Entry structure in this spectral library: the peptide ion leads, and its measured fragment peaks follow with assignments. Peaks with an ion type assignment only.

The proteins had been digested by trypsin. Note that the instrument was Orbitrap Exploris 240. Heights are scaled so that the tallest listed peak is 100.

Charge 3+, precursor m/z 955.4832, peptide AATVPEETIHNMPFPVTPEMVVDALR
169.134:13 = int. VP-CO,
175.119:9 = y1,
197.128:14 = int. VP,
199.108:14 = int. TP,
226.119:91 = b3-H2O,
227.103:11 = int. PE,
244.129:61 = b3,
280.165:7 = int. TVP-H2O,
298.176:15 = int. TVP,
315.203:11 = a4,
325.187:41 = b4-H2O,
343.197:8 = b4,
356.144:6 = int. PEE,
358.143:5 = int. PEM,
359.240:23 = y3,
383.150:5 = int. HNM,
474.268:6 = y4,
515.274:16 = y9++,
565.796:9 = y10++,
570.275:5 = int. PEETI,
573.335:9 = y5,
663.858:8 = y12++,
672.403:11 = y6,
707.337:16 = int. PEETIH,
803.447:19 = y7,
932.486:10 = y8,
976.989:12 = y17++,
1029.539:100 = y9,
1130.587:46 = y10,
1163.567:6 = b11,
1229.656:9 = y11,
1252.613:5 = y22-H2O++,
1253.114:11 = y22-NH3++,
1261.625:57 = y22++,
1294.609:14 = b12,
1326.709:58 = y12,
1473.780:8 = y13,
1538.733:13 = b14,
1570.830:53 = y14,
1701.871:12 = y15,
1815.913:10 = y16,
1952.983:5 = y17
Assignment confidence: 0.99

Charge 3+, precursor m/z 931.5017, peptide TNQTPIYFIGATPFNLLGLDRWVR
159.092:4 = imm W,
175.119:13 = y1,
212.103:3 = int. GAT-H2O,
216.098:11 = b2,
230.114:7 = int. GAT,
326.147:2 = b3-H2O,
327.130:5 = b3-NH3,
344.158:12 = b3,
374.208:4 = int. PIY,
428.179:4 = b4-NH3,
445.206:7 = b4,
521.276:5 = int. PIYF,
616.368:5 = y4,
743.423:3 = y12++,
743.921:5 = y12++ M+1,
793.941:3 = y13++,
829.467:4 = y14++,
857.973:16 = y15++,
858.475:21 = y15++ M+1,
914.517:12 = y16++,
988.051:12 = y17++,
988.552:27 = y17++ M+1,
1069.581:16 = y18++,
1070.084:26 = y18++ M+1,
1166.147:4 = y20-NH3++,
1174.651:50 = y20++,
1175.151:100 = y20++ M+1,
1225.173:9 = y21++
Assignment confidence: 0.99

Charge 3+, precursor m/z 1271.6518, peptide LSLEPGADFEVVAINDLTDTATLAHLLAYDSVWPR
173.128:43 = a2,
175.119:38 = y1,
201.123:59 = b2,
226.119:30 = int. PGA,
229.119:19 = int. EV,
243.134:42 = int. LE,
272.172:33 = y2,
296.196:91 = b3-H2O,
330.166:27 = int. SLE,
341.146:88 = int. PGAD,
415.256:20 = a4,
443.251:29 = b4,
458.251:22 = y3,
488.214:22 = int. DSVW,
617.257:50 = int. PGADFE,
644.354:82 = y5,
759.380:23 = y6,
922.443:44 = y7,
993.478:40 = y8,
1106.562:75 = y9,
1186.608:43 = y21++,
1219.639:62 = y10,
1243.157:41 = y22++,
1278.665:49 = y23++,
1328.196:36 = y24++,
1328.691:100 = b13,
1356.708:87 = y11,
1377.726:18 = y25++,
1427.754:57 = y12,
1428.748:65 = y12 M+1,
1433.752:22 = y26-NH3++,
1515.780:21 = y27++,
1540.827:30 = y13,
1620.320:21 = b31-NH3++,
1641.890:28 = y14,
1685.868:33 = y31++,
2030.054:20 = y18
Assignment confidence: 0.99

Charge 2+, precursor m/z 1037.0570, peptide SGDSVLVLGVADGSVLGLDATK
260.087:10 = b3,
300.192:8 = int. SVL,
329.109:11 = b4-H2O,
347.120:11 = b4,
418.194:10 = a5,
428.177:24 = b5-H2O,
434.226:11 = y4,
446.190:20 = b5,
531.277:8 = a6,
541.260:28 = b6-H2O,
559.273:33 = b6,
604.330:29 = y6,
640.327:12 = b7-H2O,
658.340:26 = b7,
717.414:25 = y7,
960.535:34 = y10,
1075.565:24 = y11,
1146.601:48 = y12,
1245.671:21 = y13,
1302.688:100 = y14,
1415.776:61 = y15,
1514.841:22 = y16,
1627.926:9 = y17
Assignment confidence: 0.99